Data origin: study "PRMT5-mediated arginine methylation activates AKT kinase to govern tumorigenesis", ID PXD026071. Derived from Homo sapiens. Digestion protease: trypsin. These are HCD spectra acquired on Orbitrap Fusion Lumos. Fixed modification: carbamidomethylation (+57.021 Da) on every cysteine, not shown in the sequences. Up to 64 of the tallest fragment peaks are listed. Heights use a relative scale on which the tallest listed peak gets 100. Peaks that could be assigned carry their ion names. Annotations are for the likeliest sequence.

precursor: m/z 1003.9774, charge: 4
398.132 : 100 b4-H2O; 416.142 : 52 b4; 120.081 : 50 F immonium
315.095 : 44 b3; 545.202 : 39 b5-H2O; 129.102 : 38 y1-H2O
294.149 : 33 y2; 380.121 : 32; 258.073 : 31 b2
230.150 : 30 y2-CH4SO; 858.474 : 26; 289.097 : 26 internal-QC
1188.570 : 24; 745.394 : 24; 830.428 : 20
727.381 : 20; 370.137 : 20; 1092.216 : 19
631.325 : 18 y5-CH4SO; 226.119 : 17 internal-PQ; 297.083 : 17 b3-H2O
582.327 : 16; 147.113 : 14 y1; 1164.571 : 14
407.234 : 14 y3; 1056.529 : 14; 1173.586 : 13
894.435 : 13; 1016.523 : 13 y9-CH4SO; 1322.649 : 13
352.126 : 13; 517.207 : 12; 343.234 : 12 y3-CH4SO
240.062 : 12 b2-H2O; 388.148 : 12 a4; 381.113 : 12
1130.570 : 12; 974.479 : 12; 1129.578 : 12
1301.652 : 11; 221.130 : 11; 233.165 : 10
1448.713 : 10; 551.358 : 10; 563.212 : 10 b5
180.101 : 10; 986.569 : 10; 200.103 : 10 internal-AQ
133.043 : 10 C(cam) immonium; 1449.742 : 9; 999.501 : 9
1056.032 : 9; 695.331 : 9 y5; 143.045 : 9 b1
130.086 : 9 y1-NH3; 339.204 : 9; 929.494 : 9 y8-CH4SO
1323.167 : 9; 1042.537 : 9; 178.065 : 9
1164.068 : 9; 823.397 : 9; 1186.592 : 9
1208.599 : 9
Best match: (+27.99)-NDGTFIGYKERPQDVDQREAPLNNFSVAQCQLM(+15.99)K
Probability: 0.40